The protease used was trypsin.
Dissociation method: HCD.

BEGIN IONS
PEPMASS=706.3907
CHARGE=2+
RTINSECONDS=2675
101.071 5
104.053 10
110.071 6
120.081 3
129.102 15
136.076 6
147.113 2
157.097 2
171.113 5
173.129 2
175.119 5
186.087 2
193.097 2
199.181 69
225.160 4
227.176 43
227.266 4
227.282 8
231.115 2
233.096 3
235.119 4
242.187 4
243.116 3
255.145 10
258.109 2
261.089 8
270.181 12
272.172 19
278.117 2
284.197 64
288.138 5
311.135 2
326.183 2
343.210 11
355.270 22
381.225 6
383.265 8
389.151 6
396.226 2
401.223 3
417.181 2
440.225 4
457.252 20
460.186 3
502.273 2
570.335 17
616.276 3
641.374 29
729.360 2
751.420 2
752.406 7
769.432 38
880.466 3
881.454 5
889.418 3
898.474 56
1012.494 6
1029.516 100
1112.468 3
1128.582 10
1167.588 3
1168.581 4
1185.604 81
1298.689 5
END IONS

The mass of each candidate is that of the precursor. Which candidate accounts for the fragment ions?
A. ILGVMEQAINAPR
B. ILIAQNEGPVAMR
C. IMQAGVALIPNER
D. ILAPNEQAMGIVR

ILGVMEQAINAPR, listed as A. Series b and y, matched ions: 15 for A, 4 for B, 2 for C and 4 for D.

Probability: 0.99
Annotated peaks: immonium Q = 101.07 | immonium M = 104.05 | internal GV-CO = 129.10 | internal GV = 157.10 | internal LG = 171.11 | y1 = 175.12 | internal NA = 186.09 | a2 = 199.18 | b2 = 227.18 | internal VM = 231.12 | internal ME-CO = 233.10 | y2-NH3 = 255.15 | internal EQ = 258.11 | internal ME = 261.09 | internal LGV = 270.18 | y2 = 272.17 | b3 = 284.20 | internal GVM = 288.14 | y3-NH3 = 326.18 | y3 = 343.21 | a4 = 355.27 | b4 = 383.27 | internal MEQ = 389.15 | internal INAP = 396.23 | internal LGVM = 401.22 | internal GVME = 417.18 | y4-NH3 = 440.23 | y4 = 457.25 | internal MEQA = 460.19 | y5 = 570.34 | y6 = 641.37 | y7-NH3 = 752.41 | y7 = 769.43 | y8-H2O = 880.47 | y8-NH3 = 881.45 | y8 = 898.47 | y9-NH3 = 1012.49 | y9 = 1029.52 | y10 = 1128.58 | y11-H2O = 1167.59 | y11-NH3 = 1168.58 | y11 = 1185.60 | y12 = 1298.69